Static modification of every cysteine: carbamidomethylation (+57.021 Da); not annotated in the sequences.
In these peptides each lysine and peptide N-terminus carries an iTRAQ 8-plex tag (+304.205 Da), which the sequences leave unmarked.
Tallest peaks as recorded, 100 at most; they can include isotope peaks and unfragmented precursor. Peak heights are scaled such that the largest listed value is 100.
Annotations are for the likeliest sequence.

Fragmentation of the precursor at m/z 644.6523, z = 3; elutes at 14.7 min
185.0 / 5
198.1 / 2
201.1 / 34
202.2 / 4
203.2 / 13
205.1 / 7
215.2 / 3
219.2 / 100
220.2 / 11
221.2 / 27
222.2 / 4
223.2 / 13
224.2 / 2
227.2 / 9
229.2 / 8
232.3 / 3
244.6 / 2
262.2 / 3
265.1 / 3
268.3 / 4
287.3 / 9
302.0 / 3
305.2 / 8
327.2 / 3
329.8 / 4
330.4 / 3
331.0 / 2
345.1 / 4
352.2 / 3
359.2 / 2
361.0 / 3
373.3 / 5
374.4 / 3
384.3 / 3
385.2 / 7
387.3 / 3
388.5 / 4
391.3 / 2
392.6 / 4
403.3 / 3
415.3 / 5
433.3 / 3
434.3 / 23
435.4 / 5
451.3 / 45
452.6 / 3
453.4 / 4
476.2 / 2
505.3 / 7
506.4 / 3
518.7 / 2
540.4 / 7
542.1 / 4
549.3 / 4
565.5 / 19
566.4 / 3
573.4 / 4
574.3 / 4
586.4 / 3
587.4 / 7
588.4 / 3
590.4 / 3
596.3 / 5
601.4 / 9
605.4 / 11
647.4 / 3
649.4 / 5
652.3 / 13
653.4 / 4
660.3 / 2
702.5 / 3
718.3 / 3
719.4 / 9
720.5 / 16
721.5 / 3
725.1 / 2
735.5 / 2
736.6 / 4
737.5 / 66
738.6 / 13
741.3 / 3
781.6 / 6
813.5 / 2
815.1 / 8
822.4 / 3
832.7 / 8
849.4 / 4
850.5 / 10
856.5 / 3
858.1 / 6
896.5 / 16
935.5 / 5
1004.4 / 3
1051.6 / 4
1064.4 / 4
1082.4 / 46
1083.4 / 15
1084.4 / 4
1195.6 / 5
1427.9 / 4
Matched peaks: 451.3 y1 +K; 565.5 y2 +N; 737.5 y4 +DG; 850.5 y5 +I; 434.3 b1 +E; 505.3 b2 +A; 652.3 b3 +M(+15.99); 781.6 b4 +E; 896.5 b5 +D; 1082.4 b7 +GE; 1195.6 b8 +I; 605.4 y3-NH3; 719.4 y4-H2O; 720.5 y4-NH3; 435.4 b1+i; 506.4 b2+i; 566.4 y2+i; 653.4 b3+i; 721.5 y4-NH3+i; 738.6 y4+i; 1083.4 b7+i
Ranked matches:
  EAM(+15.99)EDGEIDGNK, 0.99
Elemental formula: C65[13C]14H130N20[15N]2O31S
Theoretical neutral mass: 1930.9403 Da
Mass error: -2.7 ppm
Intensity explained: 41%
Bond coverage: 9 of 11
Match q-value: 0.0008
Observed mass: 1930.935 Da

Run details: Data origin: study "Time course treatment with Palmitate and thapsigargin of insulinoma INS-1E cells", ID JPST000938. The specimen is from Rattus rattus. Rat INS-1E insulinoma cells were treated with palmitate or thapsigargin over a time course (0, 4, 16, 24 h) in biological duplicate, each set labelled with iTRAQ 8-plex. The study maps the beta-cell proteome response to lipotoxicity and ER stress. Digest: trypsin. Spectra were recorded on LTQ Orbitrap Velos using CID fragmentation. Low-resolution MS/MS; allow 0.5 m/z on fragment masses.